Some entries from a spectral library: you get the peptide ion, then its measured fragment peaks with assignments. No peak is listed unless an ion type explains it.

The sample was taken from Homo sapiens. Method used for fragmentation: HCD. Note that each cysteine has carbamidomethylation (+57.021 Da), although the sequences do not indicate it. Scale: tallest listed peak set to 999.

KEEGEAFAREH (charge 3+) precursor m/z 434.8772
102.056:387 imm E
110.072:767 imm H
120.082:999 imm F
156.078:607 y1
187.072:308 EG internal
240.135:129 b2-H2O
241.119:127 b2-NH3
330.168:314 y5^2+
365.687:253 y6^2+
429.201:758 parent-NH3^3+
441.223:232 y3
458.719:186 y8^2+
512.260:992 y4
514.234:254 y9-H2O^2+
523.238:175 y9^2+
573.253:168 b5
578.757:242 y10-H2O^2+
587.763:210 y10^2+
644.291:175 b6
659.329:685 y5
730.368:444 y6
916.433:270 y8
Match confidence: 99%